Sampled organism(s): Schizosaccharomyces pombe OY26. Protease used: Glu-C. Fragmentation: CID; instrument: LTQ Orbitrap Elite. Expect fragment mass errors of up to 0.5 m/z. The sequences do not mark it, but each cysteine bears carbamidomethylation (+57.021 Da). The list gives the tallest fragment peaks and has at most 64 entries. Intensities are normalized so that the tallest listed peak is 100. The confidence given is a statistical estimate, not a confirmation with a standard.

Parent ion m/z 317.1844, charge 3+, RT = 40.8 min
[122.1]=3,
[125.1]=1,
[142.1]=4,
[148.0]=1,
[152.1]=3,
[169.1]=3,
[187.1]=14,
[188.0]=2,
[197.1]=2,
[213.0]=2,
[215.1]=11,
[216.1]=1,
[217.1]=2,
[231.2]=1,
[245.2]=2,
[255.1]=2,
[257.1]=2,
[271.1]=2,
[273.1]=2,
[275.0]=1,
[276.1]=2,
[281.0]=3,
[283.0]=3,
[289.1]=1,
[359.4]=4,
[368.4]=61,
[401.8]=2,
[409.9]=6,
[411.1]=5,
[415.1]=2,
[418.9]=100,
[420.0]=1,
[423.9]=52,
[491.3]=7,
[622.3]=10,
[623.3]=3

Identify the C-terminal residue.
E, that is, glutamate.

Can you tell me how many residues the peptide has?
The peptide is 8 residues long.

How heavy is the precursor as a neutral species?
Result 948.531 Da; calc: (m/z − 1.00728) × 3.

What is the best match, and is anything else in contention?
LTIMSKKE (near certain)

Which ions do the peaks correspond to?
* 187.1 = a2
* 215.1 = b2
* 368.4 = y6^2
* 401.8 = b7^2
* 418.9 = y7^2
* 491.3 = y4
* 622.3 = y5
* 623.3 = y5 isotope

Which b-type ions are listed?
b2 and b7.

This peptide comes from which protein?
La protein homolog (sla1, P87058), residues 229 to 236.

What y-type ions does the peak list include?
y4, y5, y6 and y7.